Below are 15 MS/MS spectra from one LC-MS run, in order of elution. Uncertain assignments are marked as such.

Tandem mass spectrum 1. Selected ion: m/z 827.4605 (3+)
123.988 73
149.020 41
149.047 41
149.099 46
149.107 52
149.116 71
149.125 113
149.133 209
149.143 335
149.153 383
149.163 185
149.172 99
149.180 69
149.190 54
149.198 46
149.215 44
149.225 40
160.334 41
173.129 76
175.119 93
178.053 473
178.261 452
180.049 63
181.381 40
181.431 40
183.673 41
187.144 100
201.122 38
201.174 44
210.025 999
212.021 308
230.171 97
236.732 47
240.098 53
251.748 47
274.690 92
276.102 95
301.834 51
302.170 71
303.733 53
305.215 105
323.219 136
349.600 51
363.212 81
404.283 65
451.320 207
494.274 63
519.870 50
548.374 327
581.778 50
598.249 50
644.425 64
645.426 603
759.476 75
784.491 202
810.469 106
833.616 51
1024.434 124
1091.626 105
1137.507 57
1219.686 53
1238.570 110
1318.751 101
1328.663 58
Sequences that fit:
- TVTIK[TMTpro]EDQVM[Oxidation]QQNPPK[TMTpro]	99%
Explained intensity: 24%; Bond coverage: 9 of 15
Fragment ions:
173.13,a2
201.12,b2
274.69,y2^2+
302.17,b3
305.22,whole tag
323.22,y3^2+
451.32,y1
548.37,y2
645.43,y3
759.48,y4
1091.63,b7
1219.69,b8
1318.75,b9

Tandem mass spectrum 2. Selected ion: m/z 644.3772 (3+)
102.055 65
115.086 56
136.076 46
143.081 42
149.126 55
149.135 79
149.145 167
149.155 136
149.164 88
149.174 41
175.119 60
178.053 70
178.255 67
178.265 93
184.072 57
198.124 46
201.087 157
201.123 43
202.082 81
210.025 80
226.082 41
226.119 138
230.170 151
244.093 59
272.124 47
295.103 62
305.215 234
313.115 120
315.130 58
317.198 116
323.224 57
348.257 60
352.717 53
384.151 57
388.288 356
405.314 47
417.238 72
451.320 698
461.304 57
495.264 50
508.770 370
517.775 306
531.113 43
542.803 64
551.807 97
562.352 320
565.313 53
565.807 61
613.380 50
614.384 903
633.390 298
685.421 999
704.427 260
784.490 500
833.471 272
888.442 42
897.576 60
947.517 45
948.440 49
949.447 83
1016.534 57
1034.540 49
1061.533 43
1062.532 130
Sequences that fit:
- K[TMTpro]EAAENSLVAYK[TMTpro]	95%
- [TMTpro]-KEAAENSLVAYK[TMTpro]	5%
Explained intensity: 71%; Bond coverage: 10 of 11
Fragment ions (best match):
102.06,imm. E
115.09,internal AA-CO
136.08,imm. Y
143.08,internal AA
184.07,internal NS-H2O
201.09,internal EA
201.12,internal SL
202.08,internal NS
226.08,internal EN-H2O
244.09,internal EN
272.12,internal EAA
305.22,whole tag
315.13,internal AEN
317.20,b3^2+
352.72,b4^2+
405.31,a1
417.24,b5^2+
451.32,y1
508.77,b7-H2O^2+
517.78,b7^2+
562.35,b2
565.31,b8-H2O^2+
565.81,b8-NH3^2+
614.38,y2
633.39,b3
685.42,y3
704.43,b4
784.49,y4
833.47,b5
897.58,y5
947.52,b6
1016.53,b7-H2O
1034.54,b7

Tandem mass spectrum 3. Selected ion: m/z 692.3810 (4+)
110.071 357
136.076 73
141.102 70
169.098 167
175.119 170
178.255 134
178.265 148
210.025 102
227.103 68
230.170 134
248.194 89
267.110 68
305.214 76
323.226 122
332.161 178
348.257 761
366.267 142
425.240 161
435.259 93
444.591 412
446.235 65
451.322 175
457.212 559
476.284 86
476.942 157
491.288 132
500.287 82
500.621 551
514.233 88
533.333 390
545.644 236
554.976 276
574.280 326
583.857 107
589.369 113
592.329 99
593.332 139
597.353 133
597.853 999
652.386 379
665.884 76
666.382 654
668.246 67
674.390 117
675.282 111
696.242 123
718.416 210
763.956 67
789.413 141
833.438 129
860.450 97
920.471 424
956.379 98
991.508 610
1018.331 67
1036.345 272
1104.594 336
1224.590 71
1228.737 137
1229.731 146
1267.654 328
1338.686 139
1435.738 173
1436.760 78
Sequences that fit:
- [TMTpro]-K[TMTpro]VNDEHPAYLASDEITTVR	99%
Explained intensity: 54%; Bond coverage: 13 of 18
Fragment ions:
110.07,imm. H
136.08,imm. Y
141.10,internal PA-CO
169.10,internal PA
175.12,y1
267.11,internal EH
305.21,whole tag
332.16,internal PAY
444.59,b6^3+
476.28,y4
476.94,b7^3+
500.62,b8^3+
533.33,b4^2+
554.98,b9^3+
589.37,y5
597.85,b5^2+
666.38,b6^2+
718.42,y6
833.44,y7
920.47,y8
991.51,y9
1104.59,y10
1267.65,y11
1338.69,y12
1435.74,y13

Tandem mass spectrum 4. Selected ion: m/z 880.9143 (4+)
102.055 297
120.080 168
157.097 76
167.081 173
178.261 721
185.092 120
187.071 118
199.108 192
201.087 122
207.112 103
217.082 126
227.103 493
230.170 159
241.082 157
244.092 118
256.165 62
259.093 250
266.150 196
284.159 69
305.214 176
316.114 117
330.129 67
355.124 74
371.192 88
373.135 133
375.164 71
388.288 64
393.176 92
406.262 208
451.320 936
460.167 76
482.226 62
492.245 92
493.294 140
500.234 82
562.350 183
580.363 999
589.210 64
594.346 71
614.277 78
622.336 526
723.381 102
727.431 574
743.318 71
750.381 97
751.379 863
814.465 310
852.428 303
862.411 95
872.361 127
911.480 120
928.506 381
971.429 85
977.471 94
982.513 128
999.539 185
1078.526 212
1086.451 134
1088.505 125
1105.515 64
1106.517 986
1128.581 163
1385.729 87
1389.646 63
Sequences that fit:
- [TMTpro]-TSEEEPEPSVSENEEVDAEEANSFQ[Deamidated]K[TMTpro] picked at isotope +1	90%
Explained intensity: 81%; Bond coverage: 13 of 25
Fragment ions:
102.06,imm. E
120.08,imm. F
157.10,internal PS-CO
167.08,internal PS-H2O
185.09,internal PS
187.07,internal DA
199.11,internal EP-CO
201.09,internal AE
217.08,internal SE
227.10,internal EP
241.08,internal EE-H2O
244.09,internal EN
259.09,internal EE
266.15,internal PSV-H2O
284.16,internal PSV
305.21,whole tag
316.11,internal DAE
330.13,internal AEE
355.12,internal ENE-H2O
371.19,internal PSVS
373.14,internal ENE
406.26,b1
451.32,y1
460.17,internal SENE
493.29,b2
500.23,internal PSVSE
562.35,y2-H2O
580.36,y2
594.35,a3
614.28,internal PSVSEN
622.34,b3
723.38,a4
727.43,y3
751.38,b4
814.47,y4
862.41,b5-H2O
911.48,y5-NH3
928.51,y5
977.47,b6
982.51,y6-NH3
999.54,y6
1078.53,a7
1088.51,b7-H2O
1106.52,b7
1128.58,y7

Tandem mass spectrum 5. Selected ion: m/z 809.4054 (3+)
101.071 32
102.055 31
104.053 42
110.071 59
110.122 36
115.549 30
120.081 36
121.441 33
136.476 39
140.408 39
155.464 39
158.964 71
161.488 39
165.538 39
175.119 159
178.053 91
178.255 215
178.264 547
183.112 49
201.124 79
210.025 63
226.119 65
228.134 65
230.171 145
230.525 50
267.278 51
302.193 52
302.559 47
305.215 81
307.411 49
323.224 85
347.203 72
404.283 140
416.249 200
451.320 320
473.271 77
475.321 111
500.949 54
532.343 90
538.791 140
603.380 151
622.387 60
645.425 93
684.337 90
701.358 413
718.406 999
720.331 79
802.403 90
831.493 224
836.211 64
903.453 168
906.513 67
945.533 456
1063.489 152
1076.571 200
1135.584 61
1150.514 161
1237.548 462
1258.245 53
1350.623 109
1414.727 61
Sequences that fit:
- [TMTpro]-VAGADINMLSSC[Carbamidomethyl]TTPQEATR	99%
Explained intensity: 60%; Bond coverage: 16 of 19
Fragment ions:
101.07,imm. Q
102.06,imm. E
104.05,imm. M
175.12,y1
183.11,internal LS-H2O
201.12,internal LS
226.12,internal PQ
228.13,internal IN
305.22,whole tag
347.20,y3
404.28,b1
475.32,b2
532.34,b3
603.38,b4
684.34,y6-NH3
701.36,y6
718.41,b5
802.40,y7
831.49,b6
903.45,y8
945.53,b7
1063.49,y9
1076.57,b8
1150.51,y10
1237.55,y11
1350.62,y12

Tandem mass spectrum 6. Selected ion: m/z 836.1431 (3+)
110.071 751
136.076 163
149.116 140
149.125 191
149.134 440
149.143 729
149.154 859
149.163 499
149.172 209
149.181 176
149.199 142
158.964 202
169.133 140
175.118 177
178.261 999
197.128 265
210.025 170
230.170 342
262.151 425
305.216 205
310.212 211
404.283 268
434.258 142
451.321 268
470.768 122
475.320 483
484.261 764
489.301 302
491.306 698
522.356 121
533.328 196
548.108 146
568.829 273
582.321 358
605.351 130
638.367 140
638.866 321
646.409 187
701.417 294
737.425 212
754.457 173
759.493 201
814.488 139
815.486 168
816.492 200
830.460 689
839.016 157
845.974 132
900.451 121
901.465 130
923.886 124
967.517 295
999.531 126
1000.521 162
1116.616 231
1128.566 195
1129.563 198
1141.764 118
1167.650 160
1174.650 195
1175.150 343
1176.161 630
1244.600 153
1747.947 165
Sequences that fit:
- [TMTpro]-EVIIAK[TMTpro]DEVAHTVTESR picked at isotope +1	90%
Explained intensity: 17%; Bond coverage: 10 of 16
Fragment ions:
110.07,imm. H
175.12,y1
262.15,y2
305.22,whole tag
434.26,b1
533.33,b2
646.41,b3
759.49,b4
839.02,b10^2+
900.45,y8
999.53,y9
1128.57,y10
1129.56,y10 13C

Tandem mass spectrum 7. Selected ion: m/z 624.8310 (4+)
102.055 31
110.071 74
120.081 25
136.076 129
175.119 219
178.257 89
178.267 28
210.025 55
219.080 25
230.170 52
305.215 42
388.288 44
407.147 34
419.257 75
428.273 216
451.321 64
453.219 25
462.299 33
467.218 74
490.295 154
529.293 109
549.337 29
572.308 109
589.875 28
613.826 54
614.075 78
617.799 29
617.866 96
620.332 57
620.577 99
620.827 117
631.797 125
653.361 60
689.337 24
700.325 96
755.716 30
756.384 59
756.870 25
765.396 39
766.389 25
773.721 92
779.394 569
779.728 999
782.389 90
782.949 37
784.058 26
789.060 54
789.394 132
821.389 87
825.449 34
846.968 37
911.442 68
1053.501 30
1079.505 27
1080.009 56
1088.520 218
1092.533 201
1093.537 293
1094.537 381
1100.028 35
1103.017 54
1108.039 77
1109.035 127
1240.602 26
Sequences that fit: no peptide assigned

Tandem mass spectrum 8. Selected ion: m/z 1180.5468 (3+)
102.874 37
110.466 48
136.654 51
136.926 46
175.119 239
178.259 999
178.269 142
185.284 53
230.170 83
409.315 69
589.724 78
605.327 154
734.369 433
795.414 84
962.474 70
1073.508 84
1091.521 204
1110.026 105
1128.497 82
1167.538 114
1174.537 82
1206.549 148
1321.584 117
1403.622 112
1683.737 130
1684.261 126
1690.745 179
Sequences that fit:
- [TMTpro]-AEAEK[TMTpro]AEEELEEDDDDELDETLSER and a sodium ion in place of a proton (+21.982 Da), position not fixed by the fragments	40%
- another sequence or form	60%
Fragment ions:
175.12,y1
605.33,y5
734.37,y6
962.47,y8
1073.51,y9-H2O
1091.52,y9
1110.03,b14^2+
1167.54,b15^2+
1174.54,precursor-H2O^3+
1206.55,y10
1321.58,y11
1403.62,b19^2+

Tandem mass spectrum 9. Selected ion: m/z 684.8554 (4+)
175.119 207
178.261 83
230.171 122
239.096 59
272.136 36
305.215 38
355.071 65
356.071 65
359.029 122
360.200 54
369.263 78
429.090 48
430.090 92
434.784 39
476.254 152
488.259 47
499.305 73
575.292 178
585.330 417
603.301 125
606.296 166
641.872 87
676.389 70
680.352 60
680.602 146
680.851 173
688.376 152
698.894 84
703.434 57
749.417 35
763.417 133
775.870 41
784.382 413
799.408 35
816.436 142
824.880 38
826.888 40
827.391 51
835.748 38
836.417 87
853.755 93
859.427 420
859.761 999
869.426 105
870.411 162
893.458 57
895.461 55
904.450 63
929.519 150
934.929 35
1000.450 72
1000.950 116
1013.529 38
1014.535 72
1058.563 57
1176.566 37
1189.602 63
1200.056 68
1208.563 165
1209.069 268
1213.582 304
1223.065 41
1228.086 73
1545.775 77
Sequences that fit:
- [TMTpro]-K[TMTpro]MEGDLNEMEIQLSQANR plus a sodium ion in place of a proton (+21.982 Da), site not determined	90%
Fragment ions:
175.12,y1
272.14,y2-NH3
305.22,whole tag
360.20,y3
369.26,b1^2+
434.78,b2^2+
488.26,y4
499.31,b3^2+
575.29,y5
585.33,b5^2+
641.87,b6^2+
680.35,precursor-H2O^4+
680.60,precursor-NH3^4+
680.85,precursor-NH3^4+ 13C
688.38,y6
698.89,b7^2+
775.87,y13-NH3^2+
784.38,y13^2+
799.41,y7-NH3
816.44,y7
870.41,y15^2+
904.45,b10^2+
929.52,y8
934.93,y16^2+
1000.45,y17^2+
1000.95,y17^2+ 13C
1058.56,y9
1189.60,y10

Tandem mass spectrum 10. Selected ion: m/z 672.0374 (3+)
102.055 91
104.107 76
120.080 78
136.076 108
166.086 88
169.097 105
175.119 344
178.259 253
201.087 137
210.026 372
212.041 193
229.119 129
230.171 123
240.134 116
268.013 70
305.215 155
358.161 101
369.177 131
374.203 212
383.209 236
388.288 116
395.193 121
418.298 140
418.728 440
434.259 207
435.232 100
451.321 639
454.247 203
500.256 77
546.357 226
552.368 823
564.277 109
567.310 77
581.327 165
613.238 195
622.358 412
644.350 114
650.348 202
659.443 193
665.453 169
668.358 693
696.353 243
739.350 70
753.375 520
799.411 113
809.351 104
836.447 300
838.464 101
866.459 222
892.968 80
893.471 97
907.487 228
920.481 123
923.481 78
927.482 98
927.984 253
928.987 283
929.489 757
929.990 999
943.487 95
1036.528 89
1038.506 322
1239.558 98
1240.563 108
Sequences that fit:
- [TMTpro]-IQLVEEELD[Dehydrated]RAQER	25%
- [TMTpro]-IQLVEEELDRAQE[Dehydrated]R	15%
- another sequence or form	60%
Fragment ions (best match):
102.06,imm. E
175.12,y1
305.22,whole tag
418.30,b1
435.23,y7^2+
546.36,b2
564.28,y9^2+
659.44,b3
739.35,y6-NH3
1239.56,y10-NH3
1240.56,y10-NH3 13C

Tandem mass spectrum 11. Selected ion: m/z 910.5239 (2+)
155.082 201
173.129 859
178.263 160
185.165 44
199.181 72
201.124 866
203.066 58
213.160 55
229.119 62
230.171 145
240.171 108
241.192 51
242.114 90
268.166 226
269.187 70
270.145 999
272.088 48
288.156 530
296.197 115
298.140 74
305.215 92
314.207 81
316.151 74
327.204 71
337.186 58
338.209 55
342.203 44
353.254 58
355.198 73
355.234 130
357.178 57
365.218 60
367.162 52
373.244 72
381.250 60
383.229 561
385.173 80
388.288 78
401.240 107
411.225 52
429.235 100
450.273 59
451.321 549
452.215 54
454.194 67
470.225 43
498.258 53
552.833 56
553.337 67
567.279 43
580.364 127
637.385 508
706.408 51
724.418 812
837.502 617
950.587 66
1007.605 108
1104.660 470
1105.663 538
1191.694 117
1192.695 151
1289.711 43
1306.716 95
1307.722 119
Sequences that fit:
- SISIIDSPGILSGEK[TMTpro]	99%
Explained intensity: 84%; Bond coverage: 13 of 14
Fragment ions:
155.08,internal PG
173.13,a2
201.12,b2
203.07,internal DS
229.12,internal ID
242.11,internal SPG
268.17,internal PGI
270.15,b3-H2O
288.16,b3
296.20,internal ISI-H2O
298.14,internal IDS-H2O
305.22,whole tag
314.21,internal ISI
316.15,internal IDS
342.20,internal IID
355.20,internal SPGI
373.24,a4
381.25,internal PGIL
383.23,b4-H2O
401.24,b4
429.24,internal SIID
451.32,y1
552.83,y8^2+
553.34,y8^2+ 13C
580.36,y2
637.39,y3
706.41,y4-H2O
724.42,y4
837.50,y5
950.59,y6
1007.61,y7
1104.66,y8
1105.66,y8 13C
1191.69,y9
1192.70,y9 13C
1306.72,y10
1307.72,y10 13C

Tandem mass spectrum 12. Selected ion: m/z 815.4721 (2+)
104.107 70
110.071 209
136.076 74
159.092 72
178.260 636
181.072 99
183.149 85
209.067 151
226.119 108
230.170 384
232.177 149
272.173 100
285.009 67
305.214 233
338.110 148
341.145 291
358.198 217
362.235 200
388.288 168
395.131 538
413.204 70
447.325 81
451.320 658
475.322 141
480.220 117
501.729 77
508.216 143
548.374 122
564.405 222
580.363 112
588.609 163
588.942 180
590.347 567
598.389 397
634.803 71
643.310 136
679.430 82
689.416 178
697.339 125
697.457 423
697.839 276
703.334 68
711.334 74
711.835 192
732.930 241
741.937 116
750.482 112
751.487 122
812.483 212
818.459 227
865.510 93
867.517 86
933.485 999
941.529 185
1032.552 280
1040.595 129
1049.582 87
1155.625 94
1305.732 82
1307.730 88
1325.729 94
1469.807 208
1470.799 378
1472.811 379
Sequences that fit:
- [TMTpro]-GLDVEDVK[TMTpro]F	99%
Explained intensity: 36%; Bond coverage: 8 of 8
Fragment ions:
305.21,whole tag
362.24,b1
447.33,a2
475.32,b2
590.35,b3
598.39,y2
689.42,b4
697.46,y3
732.93,b8^2+
812.48,y4
818.46,b5
933.49,b6
941.53,y5
1032.55,b7
1040.60,y6
1155.63,y7

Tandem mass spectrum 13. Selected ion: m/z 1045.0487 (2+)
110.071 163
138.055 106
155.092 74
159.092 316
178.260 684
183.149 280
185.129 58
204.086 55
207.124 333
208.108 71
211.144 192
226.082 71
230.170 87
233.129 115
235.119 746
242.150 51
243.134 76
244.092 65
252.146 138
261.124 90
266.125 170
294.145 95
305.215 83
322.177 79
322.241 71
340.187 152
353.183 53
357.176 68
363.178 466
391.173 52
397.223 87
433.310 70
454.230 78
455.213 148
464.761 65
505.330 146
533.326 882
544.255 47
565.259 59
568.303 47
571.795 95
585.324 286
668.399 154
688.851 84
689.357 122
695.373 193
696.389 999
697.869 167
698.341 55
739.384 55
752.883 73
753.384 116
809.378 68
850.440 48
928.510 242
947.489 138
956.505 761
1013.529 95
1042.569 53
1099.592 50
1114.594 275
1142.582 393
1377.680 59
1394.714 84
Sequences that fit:
- [TMTpro]-K[Succinyl]YPYWPHQPIENL	90%
Explained intensity: 75%; Bond coverage: 7 of 12
Fragment ions:
110.07,imm. H
159.09,imm. W
183.15,internal PI-CO
207.12,internal PH-CO
211.14,internal PI
226.08,internal EN-H2O
233.13,internal YP-CO
235.12,internal PH
243.13,internal IE
244.09,internal EN
261.12,internal YP
266.13,internal HQ
305.22,whole tag
322.18,internal PIE-H2O
340.19,internal PIE
357.18,y3-H2O
363.18,internal PHQ
454.23,internal PIEN
505.33,a1
533.33,b1
544.26,internal PYWP
568.30,y5-NH3
585.32,y5
668.40,a2
688.85,b7^2+
689.36,b7^2+ 13C
695.37,y6-H2O
696.39,b2
752.88,b8^2+
753.38,b8^2+ 13C
850.44,y7
928.51,a4
947.49,y8
956.51,b4
1114.59,a5
1142.58,b5

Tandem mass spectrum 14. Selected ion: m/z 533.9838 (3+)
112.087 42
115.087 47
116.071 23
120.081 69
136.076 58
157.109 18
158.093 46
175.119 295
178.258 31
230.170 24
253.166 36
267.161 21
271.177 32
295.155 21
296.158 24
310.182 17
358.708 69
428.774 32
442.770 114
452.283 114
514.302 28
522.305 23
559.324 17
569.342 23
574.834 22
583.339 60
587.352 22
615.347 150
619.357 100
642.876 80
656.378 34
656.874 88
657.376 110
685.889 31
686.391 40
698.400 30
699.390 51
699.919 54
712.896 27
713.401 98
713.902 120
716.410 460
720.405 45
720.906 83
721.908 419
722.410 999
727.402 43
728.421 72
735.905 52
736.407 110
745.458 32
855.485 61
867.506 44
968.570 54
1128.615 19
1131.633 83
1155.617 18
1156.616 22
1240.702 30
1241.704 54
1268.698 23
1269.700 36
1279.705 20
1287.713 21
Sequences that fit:
- [TMTpro]-FYLRPPSFLR	99%
Explained intensity: 43%; Bond coverage: 8 of 9
Fragment ions:
112.09,imm. R-NH3
120.08,imm. F
136.08,imm. Y
157.11,y1-H2O
158.09,y1-NH3
175.12,y1
271.18,y2-NH3
310.18,y5^2+
358.71,y6^2+
442.77,b4^2+
452.28,b1
522.31,y4
574.83,y9^2+
583.34,b7^2+
587.35,a2
615.35,b2
619.36,y5
656.87,b8^2+
657.38,b8^2+ 13C
698.40,y6-H2O
699.39,y6-NH3
716.41,y6
855.49,y7-NH3
867.51,b4-NH3
968.57,y8-NH3
1131.63,y9-NH3

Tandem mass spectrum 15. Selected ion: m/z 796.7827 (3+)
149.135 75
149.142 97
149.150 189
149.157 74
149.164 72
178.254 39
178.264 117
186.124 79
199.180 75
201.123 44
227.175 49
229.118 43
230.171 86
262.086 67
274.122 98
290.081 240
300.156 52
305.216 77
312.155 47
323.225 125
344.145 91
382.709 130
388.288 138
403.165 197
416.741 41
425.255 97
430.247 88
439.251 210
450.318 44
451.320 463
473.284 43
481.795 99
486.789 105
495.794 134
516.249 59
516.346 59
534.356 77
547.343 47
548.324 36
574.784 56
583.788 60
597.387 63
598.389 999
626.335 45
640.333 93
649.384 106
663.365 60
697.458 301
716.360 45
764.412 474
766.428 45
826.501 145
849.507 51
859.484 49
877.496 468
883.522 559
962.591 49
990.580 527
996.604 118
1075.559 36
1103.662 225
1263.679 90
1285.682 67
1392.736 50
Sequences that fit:
- TK[TMTpro]DDIIIC[Carbamidomethyl]EIGEVFK[TMTpro]	99%
Explained intensity: 76%; Bond coverage: 12 of 14
Fragment ions:
199.18,internal II-CO
201.12,internal DI-CO
227.18,internal II
229.12,internal DI
262.09,internal C[Carbamidomethyl]E-CO
274.12,internal IC[Carbamidomethyl]
290.08,internal C[Carbamidomethyl]E
300.16,internal EIG
305.22,whole tag
344.15,internal DDI
382.71,b4^2+
403.17,internal IC[Carbamidomethyl]E
430.25,b5-H2O^2+
439.25,b5^2+
451.32,y1
486.79,b6-H2O^2+
495.79,b6^2+
516.25,internal IIC[Carbamidomethyl]E
516.35,b2-H2O
534.36,b2
598.39,y2
649.38,b3
663.37,internal K[TMTpro]DD
697.46,y3
764.41,b4
826.50,y4
849.51,a5
859.48,b5-H2O
877.50,b5
883.52,y5
962.59,a6
990.58,b6
996.60,y6
1103.66,b7
1285.68,y8
1392.74,b9

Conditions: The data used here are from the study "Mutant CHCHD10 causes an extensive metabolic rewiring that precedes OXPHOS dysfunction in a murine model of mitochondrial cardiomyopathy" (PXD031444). The biological material was derived from Mus musculus. The sample: material: heart. Digestion enzyme: trypsin. Instrument = Orbitrap Fusion Lumos; fragmentation = HCD.